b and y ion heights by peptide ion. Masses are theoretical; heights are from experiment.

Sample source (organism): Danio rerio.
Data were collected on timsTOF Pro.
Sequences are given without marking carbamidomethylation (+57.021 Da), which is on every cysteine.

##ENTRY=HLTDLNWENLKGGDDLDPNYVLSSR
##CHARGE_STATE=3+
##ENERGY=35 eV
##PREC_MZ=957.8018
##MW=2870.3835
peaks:
251.150, 7070 [b(2)] / 349.183, 10000 [y(3)] / 352.198, 7070 [b(3)] / 462.267, 8965 [y(4)] / 467.225, 7759 [b(4)] / 580.309, 9312 [b(5)]
682.852, 8623 [b(11)^2] / 694.352, 3621 [b(6)] / 711.362, 1552 [b(12)^2] / 797.386, 6724 [b(14)^2] / 854.900, 6553 [b(15)^2] / 880.431, 3447 [b(7)]
911.442, 3621 [b(16)^2] / 931.966, 1552 [y(17)^2] / 935.495, 3965 [y(8)] / 968.955, 5688 [b(17)^2] / 1009.474, 4312 [b(8)] / 1123.517, 5688 [b(9)]
1146.548, 4482 [y(20)^2] / 1163.605, 2413 [y(10)] / 1311.128, 1897 [y(23)^2] / 1367.670, 3447 [y(24)^2]
//

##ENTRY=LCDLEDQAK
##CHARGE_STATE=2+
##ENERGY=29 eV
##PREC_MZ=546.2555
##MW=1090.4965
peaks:
274.122, 4231 [b(2)] / 346.208, 3076 [y(3)] / 389.149, 6152 [b(3)] / 461.235, 961 [y(4)] / 502.233, 1154 [b(4)] / 590.278, 10000 [y(5)]
631.276, 1923 [b(5)] / 703.362, 961 [y(6)] / 746.303, 1827 [b(6)] / 818.389, 5386 [y(7)] / 978.420, 1154 [y(8)]
//

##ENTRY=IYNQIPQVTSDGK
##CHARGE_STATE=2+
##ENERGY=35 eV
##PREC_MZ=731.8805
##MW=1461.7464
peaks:
277.155, 6250 [b(2)] / 319.161, 3296 [y(3)] / 391.198, 2273 [b(3)] / 406.193, 3635 [y(4)] / 507.241, 5454 [y(5)] / 519.256, 7954 [b(4)]
606.309, 1023 [y(6)] / 632.340, 10000 [b(5)] / 734.368, 3523 [y(7)] / 831.421, 3865 [y(8)] / 944.505, 2615 [y(9)] / 1072.563, 2273 [y(10)]
1186.606, 3750 [y(11)] / 1316.648, 4204 [b(12)]
//

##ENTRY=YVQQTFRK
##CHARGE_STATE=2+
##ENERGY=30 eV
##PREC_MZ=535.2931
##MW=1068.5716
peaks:
263.139, 1648 [b(2)] / 303.214, 1273 [y(2)] / 391.198, 1873 [b(3)] / 450.282, 4346 [y(3)] / 519.256, 1049 [b(4)] / 551.330, 3596 [y(4)]
620.304, 1573 [b(5)] / 679.389, 7002 [y(5)] / 807.447, 10000 [y(6)] / 906.516, 3408 [y(7)] / 923.473, 1349 [b(7)]
//

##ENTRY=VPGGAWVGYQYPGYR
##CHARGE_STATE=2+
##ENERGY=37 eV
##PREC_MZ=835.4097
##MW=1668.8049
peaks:
254.150, 2371 [b(3)] / 311.171, 1331 [b(4)] / 382.208, 6689 [b(5)] / 395.204, 4221 [y(3)] / 492.257, 5586 [y(4)] / 568.288, 10000 [b(6)]
655.320, 2856 [y(5)] / 667.356, 4773 [b(7)] / 724.378, 682 [b(8)] / 783.378, 4773 [y(6)] / 887.441, 292 [b(9)] / 946.442, 1786 [y(7)]
1003.463, 8994 [y(8)] / 1015.500, 1493 [b(10)] / 1102.532, 2273 [y(9)] / 1178.563, 1624 [b(11)] / 1288.611, 357 [y(10)] / 1359.648, 942 [y(11)]
1416.670, 942 [y(12)] / 1473.691, 292 [y(13)]
//

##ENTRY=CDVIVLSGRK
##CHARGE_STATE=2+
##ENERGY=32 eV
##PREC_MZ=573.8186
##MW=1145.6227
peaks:
276.065, 2659 [b(2)] / 303.214, 736 [y(2)] / 360.235, 602 [y(3)] / 375.133, 10000 [b(3)] / 447.267, 3210 [y(4)] / 488.217, 3027 [b(4)]
560.352, 1840 [y(5)] / 587.286, 385 [b(5)] / 659.420, 4614 [y(6)] / 700.370, 251 [b(6)] / 772.504, 3914 [y(7)] / 787.402, 201 [b(7)]
871.572, 1505 [y(8)] / 986.599, 418 [y(9)]
//